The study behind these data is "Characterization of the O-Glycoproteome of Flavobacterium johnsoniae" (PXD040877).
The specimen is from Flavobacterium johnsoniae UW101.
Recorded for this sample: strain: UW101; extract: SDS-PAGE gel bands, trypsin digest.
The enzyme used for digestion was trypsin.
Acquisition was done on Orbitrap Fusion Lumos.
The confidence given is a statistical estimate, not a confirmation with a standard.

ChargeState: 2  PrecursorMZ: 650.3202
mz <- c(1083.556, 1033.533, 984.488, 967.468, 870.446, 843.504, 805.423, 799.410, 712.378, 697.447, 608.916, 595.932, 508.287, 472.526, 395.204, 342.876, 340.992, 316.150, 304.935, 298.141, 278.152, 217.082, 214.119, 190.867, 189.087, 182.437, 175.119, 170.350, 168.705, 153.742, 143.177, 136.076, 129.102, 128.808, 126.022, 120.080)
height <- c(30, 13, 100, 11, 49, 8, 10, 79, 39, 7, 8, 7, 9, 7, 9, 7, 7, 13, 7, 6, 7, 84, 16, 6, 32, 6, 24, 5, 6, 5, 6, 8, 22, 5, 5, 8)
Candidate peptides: {"SEVNASGFLGYR": 0.99}
Elemental formula: C57H86N16O19
Monoisotopic mass: 1298.6255 Da
Mass error: +0.3 ppm
Cleavages seen: 8 of 11
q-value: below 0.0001
Protein: SusC-like TonB-dependent receptor (Fjoh_2711, A5FGE4)
Location: 527-538
Taxon: Flavobacterium johnsoniae
Residues the ladder does not order: S1-E2, G7-F8, G10-Y11
Matched peaks: y1 at 175.119 | y3 at 395.204 | y4 at 508.287 | y6 at 712.378 | y7 at 799.410 | y8 at 870.446 | y9 at 984.488 | y10 at 1083.556 | b2 at 217.082 | b3 at 316.150 | y9-NH3 at 967.468 | b3-H2O at 298.141 | a2 at 189.087 | int(VN) at 214.119 | Imm-F at 120.080 | Imm-Y at 136.076